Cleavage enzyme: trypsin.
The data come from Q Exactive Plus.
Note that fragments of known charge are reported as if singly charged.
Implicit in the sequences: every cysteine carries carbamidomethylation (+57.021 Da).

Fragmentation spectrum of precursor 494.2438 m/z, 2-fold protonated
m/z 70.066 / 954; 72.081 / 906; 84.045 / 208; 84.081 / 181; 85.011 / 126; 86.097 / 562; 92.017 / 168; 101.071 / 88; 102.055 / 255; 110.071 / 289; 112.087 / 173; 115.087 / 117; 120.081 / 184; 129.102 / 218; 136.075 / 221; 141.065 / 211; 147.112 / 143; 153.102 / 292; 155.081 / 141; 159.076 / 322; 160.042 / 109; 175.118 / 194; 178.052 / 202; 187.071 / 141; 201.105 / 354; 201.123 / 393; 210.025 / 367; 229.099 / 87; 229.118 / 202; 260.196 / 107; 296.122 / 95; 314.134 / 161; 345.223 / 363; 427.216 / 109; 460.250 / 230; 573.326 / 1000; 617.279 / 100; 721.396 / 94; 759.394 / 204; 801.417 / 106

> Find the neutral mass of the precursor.
Subtract 1.00728 from the m/z and multiply the result by 2: 986.473 Da.

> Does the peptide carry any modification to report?
The answer is no.

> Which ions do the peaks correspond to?
m/z 147.112: y1
m/z 260.196: y2
m/z 573.326: y5
m/z 801.417: y7
m/z 187.071: b2
m/z 129.102: y1-H2O
m/z 159.076: a2
m/z 296.122: internal PSE-H2O
m/z 314.134: internal PSE
m/z 427.216: internal PSEL
m/z 70.066: immonium P
m/z 84.045: immonium E-H2O
m/z 84.081: immonium K-NH3
m/z 86.097: immonium L/I
m/z 102.055: immonium E

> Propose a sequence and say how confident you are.
GEPMPSELK
Estimated confidence: secure, 98%

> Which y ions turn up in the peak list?
y1, y2, y5 and y7.

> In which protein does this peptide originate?
Glyoxylate reductase/hydroxypyruvate reductase (GRHPR, Q9UBQ7), residues 319 to 327.